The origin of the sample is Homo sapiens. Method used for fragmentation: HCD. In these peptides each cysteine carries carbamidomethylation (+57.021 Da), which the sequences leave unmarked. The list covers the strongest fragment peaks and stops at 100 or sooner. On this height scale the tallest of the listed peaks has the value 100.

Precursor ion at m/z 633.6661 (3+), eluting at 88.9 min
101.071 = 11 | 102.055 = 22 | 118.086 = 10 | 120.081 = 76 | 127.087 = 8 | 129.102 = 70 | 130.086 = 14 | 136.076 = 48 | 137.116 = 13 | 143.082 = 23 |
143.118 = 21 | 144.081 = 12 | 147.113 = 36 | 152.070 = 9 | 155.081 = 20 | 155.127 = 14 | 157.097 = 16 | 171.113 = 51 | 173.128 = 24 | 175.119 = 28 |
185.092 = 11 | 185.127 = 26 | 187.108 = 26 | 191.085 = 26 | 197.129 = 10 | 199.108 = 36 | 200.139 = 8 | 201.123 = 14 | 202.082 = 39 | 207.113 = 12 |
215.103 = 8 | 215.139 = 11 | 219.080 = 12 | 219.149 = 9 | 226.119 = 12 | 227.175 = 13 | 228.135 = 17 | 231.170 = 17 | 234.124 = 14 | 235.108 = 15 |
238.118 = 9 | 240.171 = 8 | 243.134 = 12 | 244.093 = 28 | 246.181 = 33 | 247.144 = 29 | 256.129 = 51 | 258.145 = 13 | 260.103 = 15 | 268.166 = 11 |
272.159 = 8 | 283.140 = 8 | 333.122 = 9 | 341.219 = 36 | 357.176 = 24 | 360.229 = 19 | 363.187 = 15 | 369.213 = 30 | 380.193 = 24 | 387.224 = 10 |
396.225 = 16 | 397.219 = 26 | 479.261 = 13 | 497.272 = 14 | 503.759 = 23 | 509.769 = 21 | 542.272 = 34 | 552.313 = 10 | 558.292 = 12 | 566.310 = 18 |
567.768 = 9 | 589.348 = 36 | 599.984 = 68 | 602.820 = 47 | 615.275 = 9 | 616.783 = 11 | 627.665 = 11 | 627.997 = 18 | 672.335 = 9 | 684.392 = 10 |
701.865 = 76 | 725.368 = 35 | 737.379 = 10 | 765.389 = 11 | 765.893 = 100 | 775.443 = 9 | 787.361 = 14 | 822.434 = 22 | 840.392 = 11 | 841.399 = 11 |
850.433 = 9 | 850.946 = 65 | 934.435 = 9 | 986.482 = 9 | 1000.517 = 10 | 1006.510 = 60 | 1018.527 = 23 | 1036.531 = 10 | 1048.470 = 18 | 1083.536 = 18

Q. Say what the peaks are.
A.
- y14(2+), 765.893
- y12(2+), 701.865
- y1-H2O, 129.102
- y17(3+), 599.984
- y16(2+), 850.946
- y8, 1006.510
- a2, 171.113
- b3, 256.129
- immonium Y, 136.076
- y1, 147.113
- b2, 199.108
- a4, 341.219
- y2, 246.181
- b4, 369.213
- PGNK internal, 397.219
- y8(2+), 503.759
- y15(2+), 822.434
- immonium E, 102.055
- parent-NH3(3+), 627.997
- a3, 228.135
- PGIGA internal, 396.225
- b6, 497.272
- y1-NH3, 130.086
- b6-H2O, 479.261
- GAP internal, 226.119
- parent-H2O(3+), 627.665
- PGI internal, 268.166
- b9, 765.389
- y13(2+), 737.379
- b3-H2O, 238.118
- GAPG internal, 283.140

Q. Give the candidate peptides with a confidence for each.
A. TPGIGAPGNKPELYEEVK
Est. probability: 99%
Next best: none found